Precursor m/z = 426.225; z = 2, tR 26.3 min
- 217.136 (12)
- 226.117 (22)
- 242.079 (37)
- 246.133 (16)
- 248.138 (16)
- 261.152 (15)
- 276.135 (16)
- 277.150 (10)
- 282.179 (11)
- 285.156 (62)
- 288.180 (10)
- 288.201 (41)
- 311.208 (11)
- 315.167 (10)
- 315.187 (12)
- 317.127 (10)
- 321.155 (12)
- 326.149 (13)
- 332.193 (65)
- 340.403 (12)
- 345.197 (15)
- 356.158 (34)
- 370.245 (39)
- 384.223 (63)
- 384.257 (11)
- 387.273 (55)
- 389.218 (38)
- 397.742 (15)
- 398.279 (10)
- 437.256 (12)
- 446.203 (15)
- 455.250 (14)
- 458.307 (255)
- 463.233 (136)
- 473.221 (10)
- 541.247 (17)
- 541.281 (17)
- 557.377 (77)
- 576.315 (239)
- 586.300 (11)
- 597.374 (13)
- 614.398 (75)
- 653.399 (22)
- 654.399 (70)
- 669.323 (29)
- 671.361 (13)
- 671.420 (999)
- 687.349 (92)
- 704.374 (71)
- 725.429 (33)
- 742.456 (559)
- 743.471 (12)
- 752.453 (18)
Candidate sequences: {"FQLMANK": 0.99}
Molecular formula: C38H62N10O10S; Calculated monoisotopic mass: 850.4371 Da; Explained intensity: 21%; Bonds covered: 5 of 6; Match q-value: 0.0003; Protein: prephenate dehydratase (CCNA_03028, A0A0H3CAK0); Observed mass: 850.435 Da
Peak annotations:
* 576.315 = y5
* 463.233 = y4
* 687.349 = y6-NH3
* 704.374 = y6
* 332.193 = y3
* 389.218 = b3
* 248.138 = a2
* 276.135 = b2
* 261.152 = y2
* 446.203 = y4-NH3
* 315.167 = y3-NH3
* 317.127 = internal-MAN

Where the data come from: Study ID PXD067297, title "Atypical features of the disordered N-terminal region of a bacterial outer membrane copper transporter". The biological source of the sample is Caulobacter vibrioides NA1000. Sample details: strain: NA1000; medium: PYE. The enzyme used for digestion was trypsin. Instrument of acquisition: timsTOF Pro.